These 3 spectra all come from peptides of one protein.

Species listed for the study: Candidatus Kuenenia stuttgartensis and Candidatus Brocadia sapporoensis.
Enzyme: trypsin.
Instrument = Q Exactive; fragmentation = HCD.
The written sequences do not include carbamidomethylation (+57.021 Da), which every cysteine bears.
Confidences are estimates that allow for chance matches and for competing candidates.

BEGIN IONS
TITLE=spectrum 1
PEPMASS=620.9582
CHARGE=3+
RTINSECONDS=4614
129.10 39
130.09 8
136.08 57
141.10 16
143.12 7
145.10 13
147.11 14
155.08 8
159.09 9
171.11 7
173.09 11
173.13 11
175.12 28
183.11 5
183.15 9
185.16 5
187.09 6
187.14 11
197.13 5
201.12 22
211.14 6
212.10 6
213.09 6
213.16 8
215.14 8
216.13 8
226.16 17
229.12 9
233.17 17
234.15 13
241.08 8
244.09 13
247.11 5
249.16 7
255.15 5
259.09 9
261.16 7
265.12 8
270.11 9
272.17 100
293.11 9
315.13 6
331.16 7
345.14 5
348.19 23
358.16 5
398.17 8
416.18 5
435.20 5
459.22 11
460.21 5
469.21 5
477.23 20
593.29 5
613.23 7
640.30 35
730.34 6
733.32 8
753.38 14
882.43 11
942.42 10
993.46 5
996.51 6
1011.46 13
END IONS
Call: ATGADAYTVEELYENSK - 99%
Marked peaks:
136.08 imm Y
129.10 y1-H2O+
640.30 y5+
348.19 y3+
477.23 y4+
147.11 y1+
753.38 y6+
244.09 internal-GAD
234.15 y2+
1011.46 y8+
145.10 a2+
882.43 y7+
173.09 b2+
459.22 y4-H2O+
216.13 y2-H2O+
130.09 y1-NH3+
398.17 b5-H2O+
733.32 b8-H2O+
155.08 b2-H2O+
331.16 y3-NH3+
212.10 b3-H2O+
315.13 internal-GADA
416.18 b5+
345.14 internal-TGAD
469.21 b6-H2O+
358.16 internal-VEE
993.46 y8-H2O+

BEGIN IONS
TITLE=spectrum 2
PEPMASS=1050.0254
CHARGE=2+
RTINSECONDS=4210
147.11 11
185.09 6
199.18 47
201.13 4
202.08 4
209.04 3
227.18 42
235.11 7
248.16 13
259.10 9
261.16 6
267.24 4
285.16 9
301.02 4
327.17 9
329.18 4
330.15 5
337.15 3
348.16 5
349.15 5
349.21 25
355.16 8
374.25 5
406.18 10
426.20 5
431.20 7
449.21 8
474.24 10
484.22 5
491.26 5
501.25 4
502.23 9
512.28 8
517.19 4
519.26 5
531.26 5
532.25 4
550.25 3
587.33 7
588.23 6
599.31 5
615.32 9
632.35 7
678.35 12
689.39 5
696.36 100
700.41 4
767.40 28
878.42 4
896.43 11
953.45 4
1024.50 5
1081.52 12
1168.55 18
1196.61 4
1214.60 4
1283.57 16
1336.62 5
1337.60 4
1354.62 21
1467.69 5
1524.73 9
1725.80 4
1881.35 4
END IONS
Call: IIFSNGLADSGQEAPSYTTK - 99%
Marked peaks:
696.36 y6+
199.18 a2+
227.18 b2+
767.40 y7+
349.21 y3+
1354.62 y13+
1168.55 y11+
1283.57 y12+
248.16 y2+
678.35 y6-H2O+
1081.52 y10+
896.43 y8+
147.11 y1+
406.18 internal-FSNG
1524.73 y15+
259.10 internal-SNG
615.32 b6-NH3+
285.16 internal-NGL
449.21 internal-PSYT
512.28 y4+
235.11 internal-FS
632.35 b6+
185.09 internal-PS
261.16 internal-IF
374.25 b3+
1336.62 y13-H2O+
599.31 y5+
1467.69 y14+
426.20 internal-QEAP
330.15 internal-PSY-H2O
349.15 internal-FSN
348.16 internal-PSY
1024.50 y9+
202.08 internal-SN
878.42 y8-H2O+
1725.80 y17+
1337.60 y13-NH3+
550.25 internal-PSYTT

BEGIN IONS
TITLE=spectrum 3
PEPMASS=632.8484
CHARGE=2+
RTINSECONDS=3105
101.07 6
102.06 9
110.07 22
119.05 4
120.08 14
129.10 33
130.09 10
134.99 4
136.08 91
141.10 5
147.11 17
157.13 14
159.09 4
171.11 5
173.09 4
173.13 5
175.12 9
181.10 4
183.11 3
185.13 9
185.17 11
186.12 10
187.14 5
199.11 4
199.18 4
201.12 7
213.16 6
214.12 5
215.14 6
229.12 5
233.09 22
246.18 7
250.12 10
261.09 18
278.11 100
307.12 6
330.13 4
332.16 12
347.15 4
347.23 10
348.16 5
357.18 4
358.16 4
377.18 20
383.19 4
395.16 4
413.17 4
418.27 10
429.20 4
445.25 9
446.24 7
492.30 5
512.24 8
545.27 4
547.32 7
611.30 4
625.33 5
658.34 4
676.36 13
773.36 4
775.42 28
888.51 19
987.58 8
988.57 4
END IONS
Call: YNVIVEEATVK - 99%
Marked peaks:
278.11 b2+
136.08 imm Y
129.10 y1-H2O+
775.42 y7+
377.18 b3+
888.51 y8+
261.09 b2-NH3+
147.11 y1+
676.36 y6+
185.17 internal-VI-CO
130.09 y1-NH3+
250.12 a2+
186.12 internal-NV-CO
418.27 y4+
347.23 y3+
102.06 imm E
987.58 y9+
246.18 y2+
547.32 y5+
201.12 internal-TV
213.16 internal-VI
214.12 internal-NV
229.12 internal-VE
173.13 internal-TV-CO
330.13 internal-EEA
429.20 internal-VEEA
173.09 internal-AT
658.34 y6-H2O+
358.16 internal-VEE
183.11 internal-TV-H2O

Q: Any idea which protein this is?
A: Exported protein (KsCSTR_37890, Q1Q637, Kuenenia stuttgartiensis).

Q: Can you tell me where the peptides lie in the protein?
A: IIFSNGLADSGQEAPSYTTK (122-141), ATGADAYTVEELYENSK (159-175), YNVIVEEATVK (249-259).

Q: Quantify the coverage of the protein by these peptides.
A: Residue count: 48 covered of 260 total (18%).